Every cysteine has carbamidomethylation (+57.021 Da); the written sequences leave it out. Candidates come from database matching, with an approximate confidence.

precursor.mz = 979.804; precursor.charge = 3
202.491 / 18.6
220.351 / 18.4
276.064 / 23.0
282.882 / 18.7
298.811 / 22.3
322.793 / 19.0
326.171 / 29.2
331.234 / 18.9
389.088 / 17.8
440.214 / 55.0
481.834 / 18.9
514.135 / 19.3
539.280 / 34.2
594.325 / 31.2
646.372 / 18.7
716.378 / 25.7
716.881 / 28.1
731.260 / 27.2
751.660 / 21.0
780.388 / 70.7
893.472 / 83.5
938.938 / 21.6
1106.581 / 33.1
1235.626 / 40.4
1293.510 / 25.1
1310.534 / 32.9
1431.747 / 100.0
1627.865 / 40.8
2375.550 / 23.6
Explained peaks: {"594.33": "y(6)+", "780.39": "y(8)+ +GE", "893.47": "y(9)+ +I", "1106.58": "y(11)+ +NV", "1235.63": "y(12)+ +E", "1431.75": "y(14)+ +PV", "716.38": "y(14)++", "1627.87": "y(16)+ +PV", "1310.53": "b(12)+", "731.26": "b(7)-NH3+", "1293.51": "b(12)-NH3+", "326.17": "internal PVE", "440.21": "internal PVEN", "539.28": "internal PVENV", "716.88": "y(14)++ 13C"}
Peptide call: GSNTCEVSFDNVPVPVENVIGEVGSGFK
Match confidence: 0.90
PTMs: only the fixed ones | Elemental formula: C127H197N33O45S | Calculated mass: 2936.3862 Da | Matched intensity: 70% | Protein match: Complex I assembly factor ACAD9, mitochondrial (ACAD9, A0A671WD65) | Organism: Sparus aurata | Measured neutral mass: 2936.390 Da

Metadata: Source organism: Sparus aurata. Conditions of this sample: material: skin mucus; treatment: hypoxia. Digested with trypsin. The experiment used Q Exactive as its mass spectrometer.